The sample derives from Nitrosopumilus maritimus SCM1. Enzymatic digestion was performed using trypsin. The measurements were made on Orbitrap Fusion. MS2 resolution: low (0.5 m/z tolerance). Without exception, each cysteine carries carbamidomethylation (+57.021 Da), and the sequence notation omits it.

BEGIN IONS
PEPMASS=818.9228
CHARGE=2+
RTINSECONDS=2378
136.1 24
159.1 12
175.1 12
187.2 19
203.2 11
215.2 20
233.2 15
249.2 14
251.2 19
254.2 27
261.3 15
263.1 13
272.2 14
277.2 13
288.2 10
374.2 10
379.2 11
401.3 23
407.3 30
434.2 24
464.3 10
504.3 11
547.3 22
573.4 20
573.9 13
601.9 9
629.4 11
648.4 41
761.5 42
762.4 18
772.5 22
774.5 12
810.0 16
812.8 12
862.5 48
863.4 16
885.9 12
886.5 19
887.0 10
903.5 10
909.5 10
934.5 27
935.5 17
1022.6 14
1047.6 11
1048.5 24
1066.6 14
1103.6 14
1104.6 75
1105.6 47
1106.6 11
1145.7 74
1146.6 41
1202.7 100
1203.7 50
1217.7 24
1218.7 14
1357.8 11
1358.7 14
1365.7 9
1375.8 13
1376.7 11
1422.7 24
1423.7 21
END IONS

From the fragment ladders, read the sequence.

The precursor, m/z 818.9228 with charge state 2+, has neutral mass 1635.831 Da.

The y-ion series, read from the C-terminus, with a start of 19.018 (water plus a proton):
y1 175.1: +156.1 = R
y 434.2: +259.1 = a gap, perhaps C(+57.02) + V, or K/Q + M
y 547.3: +113.1 = L/I
y 648.4: +101.1 = T
y 761.5: +113.1 = L/I
y 862.5: +101.0 = T
y 1048.5: +186.0 = W
y 1145.7: +97.2 = P
y 1202.7: +57.0 = G
y 1365.7: +163.0 = Y
y 1422.7: +57.0 = G
The whole peptide (MH+) lies 214.1 above the last y ion, matching a gap, perhaps D + V, or L/I + T

b series, read from the N-terminus, starting from a proton (1.007):
b2 215.2: +214.2 = a gap, perhaps D + V, or L/I + T
b3 272.2: +57.0 = G

Partial sequence: [214.2 Da]GYGPWTLTL[259.1 Da]R. L is written for L/I.

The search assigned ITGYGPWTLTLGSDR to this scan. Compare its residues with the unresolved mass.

214.2 = IT (calculated 214.132)
259.1 = GSD (calculated 259.080)
The whole peptide comes to 1635.826 Da, against 1635.831 measured.

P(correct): 99%
Ion assignments: 175.1 is y1 | 434.2 is y4 | 547.3 is y5 | 648.4 is y6 | 761.5 is y7 | 862.5 is y8 | 1048.5 is y9 | 1145.7 is y10 | 573.4 is y10^2 | 1202.7 is y11 | 601.9 is y11^2 | 1365.7 is y12 | 1422.7 is y13 | 215.2 is b2 | 272.2 is b3 | 254.2 is b3-H2O | 187.2 is a2 | 407.3 is a4 | 464.3 is a5 | 810.0 is parent-H2O^2 | 136.1 is Y immonium | 159.1 is W immonium | 863.4 is y8 13C | 1146.6 is y10 13C | 1423.7 is y13 13C